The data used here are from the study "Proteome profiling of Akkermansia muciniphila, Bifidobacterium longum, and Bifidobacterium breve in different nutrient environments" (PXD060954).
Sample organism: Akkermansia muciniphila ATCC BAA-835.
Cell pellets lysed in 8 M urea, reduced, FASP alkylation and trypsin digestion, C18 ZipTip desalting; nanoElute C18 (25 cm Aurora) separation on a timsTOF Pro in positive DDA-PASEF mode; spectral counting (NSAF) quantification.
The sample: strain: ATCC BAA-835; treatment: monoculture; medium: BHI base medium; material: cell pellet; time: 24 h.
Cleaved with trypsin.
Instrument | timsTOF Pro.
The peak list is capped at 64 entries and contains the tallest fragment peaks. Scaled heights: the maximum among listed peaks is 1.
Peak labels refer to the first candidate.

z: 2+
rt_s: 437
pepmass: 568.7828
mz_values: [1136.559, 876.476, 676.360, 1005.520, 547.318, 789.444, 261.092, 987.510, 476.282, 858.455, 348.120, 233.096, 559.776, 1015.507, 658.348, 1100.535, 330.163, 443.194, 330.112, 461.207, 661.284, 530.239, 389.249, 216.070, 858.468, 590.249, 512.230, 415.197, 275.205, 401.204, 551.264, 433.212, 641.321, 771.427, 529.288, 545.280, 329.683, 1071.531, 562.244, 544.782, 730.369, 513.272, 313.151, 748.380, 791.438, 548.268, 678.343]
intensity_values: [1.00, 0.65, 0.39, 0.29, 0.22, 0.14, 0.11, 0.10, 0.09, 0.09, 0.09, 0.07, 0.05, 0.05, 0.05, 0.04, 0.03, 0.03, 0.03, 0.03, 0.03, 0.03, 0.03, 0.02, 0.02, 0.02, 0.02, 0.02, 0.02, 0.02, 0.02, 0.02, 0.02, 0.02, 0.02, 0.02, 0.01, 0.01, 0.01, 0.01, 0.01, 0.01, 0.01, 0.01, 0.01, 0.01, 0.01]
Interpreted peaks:
275.205,y2 +KK
389.249,y3 +N
476.282,y4 +S
547.318,y5 +A
676.360,y6 +E
789.444,y7 +L
876.476,y8 +S
1005.520,y9 +E
261.092,b2 +ME
348.120,b3 +S
461.207,b4 +L
590.249,b5 +E
661.284,b6 +A
658.348,y6-H2O
771.427,y7-H2O
858.468,y8-H2O
987.510,y9-H2O
330.112,b3-H2O
443.194,b4-H2O
233.096,a2
433.212,a4
559.776,p-H2O²⁺
1136.559,p
330.163,ESL internal
401.204,SLEA internal
Ranked matches:
- MESLEASNKK 0.99
Formula: C46H81N13O18S; Monoisotopic mass: 1135.5543 Da; Precursor mass error: -2.9 ppm; Intensity explained: 88%; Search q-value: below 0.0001; Source protein: Uncharacterized protein (Amuc_1230, B2URH0); Residues: 134-143; Observed mass: 1135.551 Da; Order not fixed by the main ion series: none